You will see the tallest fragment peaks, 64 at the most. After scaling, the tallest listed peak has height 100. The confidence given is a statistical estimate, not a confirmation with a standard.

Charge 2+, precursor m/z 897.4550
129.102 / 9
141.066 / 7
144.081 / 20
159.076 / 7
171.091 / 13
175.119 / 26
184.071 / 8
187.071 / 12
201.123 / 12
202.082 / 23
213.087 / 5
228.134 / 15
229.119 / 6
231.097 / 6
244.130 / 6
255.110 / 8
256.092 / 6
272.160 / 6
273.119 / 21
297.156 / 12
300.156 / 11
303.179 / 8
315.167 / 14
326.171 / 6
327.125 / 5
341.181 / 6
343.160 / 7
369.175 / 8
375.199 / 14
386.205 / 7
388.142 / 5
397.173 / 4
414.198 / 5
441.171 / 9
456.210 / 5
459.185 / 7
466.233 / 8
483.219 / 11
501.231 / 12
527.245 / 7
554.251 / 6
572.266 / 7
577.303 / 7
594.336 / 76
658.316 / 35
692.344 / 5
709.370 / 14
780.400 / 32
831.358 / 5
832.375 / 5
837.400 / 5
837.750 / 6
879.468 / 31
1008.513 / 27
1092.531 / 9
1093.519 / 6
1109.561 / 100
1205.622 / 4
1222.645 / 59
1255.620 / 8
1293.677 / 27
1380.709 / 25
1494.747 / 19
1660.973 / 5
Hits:
  ADINSAITEVADKYQR (confidence 99%)
Modified residues: none
Elemental formula: C76H124N22O28
Intensity explained: 77%
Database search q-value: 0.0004
What each peak is:
a2 159.08
y1 175.12
NS-H2O internal 184.07
b2 187.07
DI-CO internal 201.12
NS internal 202.08
TE-H2O internal 213.09
IN internal 228.13
DI internal 229.12
TE internal 231.10
DK internal 244.13
NSA-H2O internal 255.11
a3 272.16
NSA internal 273.12
INS-H2O internal 297.16
b3 300.16
y2 303.18
INS internal 315.17
DIN internal 343.16
a4 386.21
b4-NH3 397.17
b4 414.20
b5-H2O 483.22
b5 501.23
b6-H2O 554.25
b6 572.27
y4-NH3 577.30
y4 594.34
y5-NH3 692.34
y5 709.37
y6 780.40
y7 879.47
y8 1008.51
y9-NH3 1092.53
y9 1109.56
y10-NH3 1205.62
y10 1222.65
y11 1293.68
y12 1380.71
y13 1494.75

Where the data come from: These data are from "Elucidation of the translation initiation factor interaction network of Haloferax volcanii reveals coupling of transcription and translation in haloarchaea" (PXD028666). Sample origin: Haloferax volcanii. The study maps the protein-protein interaction network of archaeal translation initiation factors and RNA polymerase subunits in Haloferax volcanii. N-terminally His6-tagged baits were overproduced in deletion or wild-type strains, affinity isolated under high salt, and co-isolated proteins identified by LC-MS/MS, with DHFR-overproducing and empty-vector strains as negative controls, in three biological replicates. Conditions of this sample: material: cytoplasmic extract, nickel affinity eluate; extract: His6-tag co-affinity isolation, tryptic digest. Proteins were subjected to digestion with trypsin. Instrument: LTQ Orbitrap Velos (fragmentation by HCD).